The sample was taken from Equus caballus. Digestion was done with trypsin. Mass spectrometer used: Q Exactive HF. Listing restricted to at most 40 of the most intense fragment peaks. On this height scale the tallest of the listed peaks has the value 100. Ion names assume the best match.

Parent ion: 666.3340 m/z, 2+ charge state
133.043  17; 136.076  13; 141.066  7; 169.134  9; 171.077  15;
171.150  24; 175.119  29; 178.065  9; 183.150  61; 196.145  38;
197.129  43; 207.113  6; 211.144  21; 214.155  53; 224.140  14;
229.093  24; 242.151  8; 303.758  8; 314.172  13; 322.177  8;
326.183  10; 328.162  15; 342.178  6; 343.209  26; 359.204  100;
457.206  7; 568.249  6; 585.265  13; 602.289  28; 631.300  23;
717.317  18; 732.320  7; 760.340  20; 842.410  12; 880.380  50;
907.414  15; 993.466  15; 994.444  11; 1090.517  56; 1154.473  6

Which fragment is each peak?
175.119: y1; 359.204: y3; 602.289: y5; 717.317: y6; 880.380: y7; 993.466: y8; 1090.517: y9; 242.151: b2; 342.178: y3-NH3; 457.206: y4-NH3; 585.265: y5-NH3; 224.140: b2-H2O; 322.177: b3-NH3; 214.155: a2; 183.150: internal LP-CO; 211.144: internal LP; 732.320: internal PIYDQD; 136.076: imm. Y

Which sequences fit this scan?
QLPIYDQDPSR - 99%
Probably mixed in: NNVEQVC(+57.02)C(+57.02)SFEC(+57.02)QPAR (3+, m/z 666.61): 229.093: b2; 328.162: b3; 343.209: y3; 631.300: y5; 760.340: y6; 907.414: y7; 994.444: y8; 1154.473: y9